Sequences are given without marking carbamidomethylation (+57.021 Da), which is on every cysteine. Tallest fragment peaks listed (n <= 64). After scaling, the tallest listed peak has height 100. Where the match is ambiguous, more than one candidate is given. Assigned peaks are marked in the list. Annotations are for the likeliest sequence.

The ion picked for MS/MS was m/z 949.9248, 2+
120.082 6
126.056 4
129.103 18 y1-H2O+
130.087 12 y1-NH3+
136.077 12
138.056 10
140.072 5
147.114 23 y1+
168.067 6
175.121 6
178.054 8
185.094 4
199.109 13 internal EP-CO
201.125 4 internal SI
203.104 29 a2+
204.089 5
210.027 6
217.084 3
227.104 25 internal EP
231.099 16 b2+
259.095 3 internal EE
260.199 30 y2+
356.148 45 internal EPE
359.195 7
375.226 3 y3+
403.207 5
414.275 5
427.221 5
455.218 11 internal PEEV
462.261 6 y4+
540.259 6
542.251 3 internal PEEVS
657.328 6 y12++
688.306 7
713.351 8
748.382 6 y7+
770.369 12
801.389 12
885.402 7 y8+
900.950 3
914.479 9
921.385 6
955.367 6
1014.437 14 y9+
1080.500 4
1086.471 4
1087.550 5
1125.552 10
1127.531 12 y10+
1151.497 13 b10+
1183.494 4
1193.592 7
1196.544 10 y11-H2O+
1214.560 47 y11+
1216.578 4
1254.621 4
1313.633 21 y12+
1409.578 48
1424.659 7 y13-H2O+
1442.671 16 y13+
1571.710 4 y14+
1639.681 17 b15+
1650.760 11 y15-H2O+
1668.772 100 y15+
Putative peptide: TEPEEVSIEDSAQSDLK plus a sodium ion in place of a proton (+21.982 Da), site not determined (90%)
Protein match: Gamma-interferon-inducible protein 16 (IFI16, Q16666)
Location: 562-578
Taxon: Homo sapiens

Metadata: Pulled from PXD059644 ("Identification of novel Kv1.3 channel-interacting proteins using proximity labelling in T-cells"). This one is from Homo sapiens. Recorded for this sample: strain: Jurkat clone E6-1; material: cells; medium: RPMI-1640 with 10% FBS. The proteins underwent trypsin digestion. Acquired on Q Exactive. Where isotope peaks gave a fragment's charge, it was converted to its singly charged m/z.